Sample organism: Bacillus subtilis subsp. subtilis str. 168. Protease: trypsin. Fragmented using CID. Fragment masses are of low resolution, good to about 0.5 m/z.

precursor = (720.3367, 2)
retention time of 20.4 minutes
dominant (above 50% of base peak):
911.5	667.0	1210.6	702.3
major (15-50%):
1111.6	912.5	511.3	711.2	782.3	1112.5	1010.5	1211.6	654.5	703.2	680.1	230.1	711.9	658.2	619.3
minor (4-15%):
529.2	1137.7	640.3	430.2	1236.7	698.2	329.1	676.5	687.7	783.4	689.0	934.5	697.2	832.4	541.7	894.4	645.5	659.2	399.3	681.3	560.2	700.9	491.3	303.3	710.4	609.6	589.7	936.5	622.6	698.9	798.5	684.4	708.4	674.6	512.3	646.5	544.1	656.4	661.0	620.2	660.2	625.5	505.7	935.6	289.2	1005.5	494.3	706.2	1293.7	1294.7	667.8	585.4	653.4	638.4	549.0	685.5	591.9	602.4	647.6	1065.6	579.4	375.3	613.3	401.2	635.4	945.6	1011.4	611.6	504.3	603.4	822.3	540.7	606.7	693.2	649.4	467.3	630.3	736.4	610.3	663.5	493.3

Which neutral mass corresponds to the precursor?
Computed: 1438.659 Da. Method: (m/z − 1.00728) × 2.

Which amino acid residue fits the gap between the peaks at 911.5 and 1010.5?
Observed 99.0, residue mass 99.1, matched to valine (V).

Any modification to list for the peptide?
None.

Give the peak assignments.
| m/z | ion |
|---|---|
| 911.5 | y7 |
| 1210.6 | y10 |
| 1111.6 | y9 |
| 912.5 | y7 isotope |
| 511.3 | b5-H2O |
| 711.2 | prec-H2O++ |
| 782.3 | y6 |
| 1112.5 | y9 isotope |
| 1010.5 | y8 |
| 1211.6 | y10 isotope |
| 230.1 | b2 |
| 658.2 | b6 |
| 619.3 | y5 |
| 529.2 | b5 |
| 640.3 | b6-H2O |
| 430.2 | b4 |
| 329.1 | b3 |
| 783.4 | y6 isotope |
| 894.4 | y7-NH3 |
| 659.2 | b6 isotope |
| 936.5 | b8 |
| 620.2 | y5 isotope |
| 1065.6 | b9 |
| 375.3 | y3 |
| 1011.4 | y8 isotope |
| 504.3 | y4 |
| 630.3 | a6 |

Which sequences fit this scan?
TQVTVEYDENNK
Confidence: 99%

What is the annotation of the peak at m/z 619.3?
The signal at m/z 619.3 corresponds to y5, namely the last 5 residues (DENNK), charge 1+.

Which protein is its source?
S-adenosylmethionine synthase (metK, P54419), residues 180 to 191.